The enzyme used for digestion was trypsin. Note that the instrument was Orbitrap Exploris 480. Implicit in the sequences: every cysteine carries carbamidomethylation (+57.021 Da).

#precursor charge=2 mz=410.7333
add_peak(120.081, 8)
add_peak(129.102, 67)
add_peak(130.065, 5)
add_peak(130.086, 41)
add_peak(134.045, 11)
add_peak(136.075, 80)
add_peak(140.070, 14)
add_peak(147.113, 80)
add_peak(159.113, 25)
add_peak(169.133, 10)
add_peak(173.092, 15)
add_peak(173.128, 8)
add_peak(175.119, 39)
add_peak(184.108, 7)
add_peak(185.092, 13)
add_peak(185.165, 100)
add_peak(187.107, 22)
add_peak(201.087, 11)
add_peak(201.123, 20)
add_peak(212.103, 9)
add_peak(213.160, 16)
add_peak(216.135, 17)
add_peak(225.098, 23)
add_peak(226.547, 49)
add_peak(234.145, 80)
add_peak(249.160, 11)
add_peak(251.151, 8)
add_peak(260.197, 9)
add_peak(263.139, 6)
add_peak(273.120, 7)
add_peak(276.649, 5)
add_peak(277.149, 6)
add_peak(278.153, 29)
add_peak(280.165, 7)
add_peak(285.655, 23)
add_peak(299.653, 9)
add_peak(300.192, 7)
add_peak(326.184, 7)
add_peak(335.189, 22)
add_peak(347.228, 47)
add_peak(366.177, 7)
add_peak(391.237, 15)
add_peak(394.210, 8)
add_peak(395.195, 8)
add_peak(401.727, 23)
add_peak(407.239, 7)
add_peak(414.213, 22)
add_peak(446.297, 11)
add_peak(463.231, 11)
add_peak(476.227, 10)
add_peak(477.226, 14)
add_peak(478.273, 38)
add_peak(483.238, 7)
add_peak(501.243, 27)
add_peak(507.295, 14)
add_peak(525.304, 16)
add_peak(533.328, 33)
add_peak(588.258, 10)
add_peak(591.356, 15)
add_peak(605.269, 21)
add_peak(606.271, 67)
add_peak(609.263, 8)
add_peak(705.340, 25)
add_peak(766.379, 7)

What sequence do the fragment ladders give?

A precursor at m/z 410.7333 with charge 2+ means a neutral mass of 819.452 Da.

The y ladder begins at 19.018 (water plus a proton) and is read from the C-terminus:
y1 147.113: +128.095 = K
y2 278.153: +131.040 = M
y3 391.237: +113.084 = L/I
y4 478.273: +87.036 = S
y5 591.356: +113.083 = L/I
From the last y ion up to MH+: 229.10 = a gap (could be Q + T, in either order)

These steps get as far as (229.10 Da)LSLMK, leaving the gaps open. Read L as L or I.

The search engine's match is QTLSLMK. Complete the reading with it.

229.10 = QT (calculated 229.106)
The peptide's calculated mass is 819.452 Da.

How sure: secure
Ion assignments:
129.102	y1-H2O
130.086	y1-NH3
147.113	y1
212.103	b2-H2O
278.153	y2
391.237	y3
401.727	parent-H2O++
478.273	y4
525.304	b5-H2O
591.356	y5
Likely also present: YIHSPVSVISK (3+, m/z 410.57): y2 234.145, y3 347.228, b3 414.213, y4 446.297, b4 501.243, y5 533.328